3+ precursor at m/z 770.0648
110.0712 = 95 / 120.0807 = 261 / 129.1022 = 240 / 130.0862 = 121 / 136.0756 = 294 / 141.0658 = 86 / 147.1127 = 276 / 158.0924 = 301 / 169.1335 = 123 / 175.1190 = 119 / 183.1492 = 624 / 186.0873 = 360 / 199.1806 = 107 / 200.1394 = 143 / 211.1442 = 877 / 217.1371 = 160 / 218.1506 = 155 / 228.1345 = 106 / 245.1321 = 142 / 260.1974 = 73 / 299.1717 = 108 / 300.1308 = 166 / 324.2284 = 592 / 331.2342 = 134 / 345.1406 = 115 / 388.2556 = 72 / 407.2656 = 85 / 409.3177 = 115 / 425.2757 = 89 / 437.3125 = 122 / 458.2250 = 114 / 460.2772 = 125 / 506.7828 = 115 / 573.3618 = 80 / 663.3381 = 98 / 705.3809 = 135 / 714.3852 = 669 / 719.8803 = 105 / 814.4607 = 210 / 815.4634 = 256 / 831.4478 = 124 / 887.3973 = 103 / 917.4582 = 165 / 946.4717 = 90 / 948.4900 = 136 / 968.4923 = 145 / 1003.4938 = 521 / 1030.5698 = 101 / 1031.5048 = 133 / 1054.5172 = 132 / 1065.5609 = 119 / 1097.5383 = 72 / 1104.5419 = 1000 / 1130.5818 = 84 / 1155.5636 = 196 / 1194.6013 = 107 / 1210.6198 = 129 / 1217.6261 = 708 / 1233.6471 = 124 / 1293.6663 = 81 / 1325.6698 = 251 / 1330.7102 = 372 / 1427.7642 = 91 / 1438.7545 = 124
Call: NANLSE[+14.0157]QVIGITHGDDLEGALK
Reliability: good, 85%
Runners-up: n/a
Mods: methylation on E6; Chemical formula: C98H162N28O36; Calculated mass: 2307.1707 Da; Explained intensity: 25%; Bond coverage: 12 of 21; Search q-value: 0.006; Residues whose order the peaks leave open: N1-A2, S5-V8, G10-I11, G14-E18
Interpreted peaks: y1 (147.11); y2 (260.20); y3 (331.23); y4 (388.26); y9 (917.46); y10 (1054.52); y11 (1155.56); y13 (1325.67); y13++ (663.34); y14 (1438.75); y14++ (719.88); y18++ (948.49); b2 (186.09); b3 (300.13); y1-H2O (129.10); y1-NH3 (130.09); a2 (158.09); int ANL (299.17); int NLSE[+14.0157] (458.23); Imm-H (110.07)

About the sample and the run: The protease here was trypsin. Spectra from Orbitrap Exploris 480, fragmentation method HCD.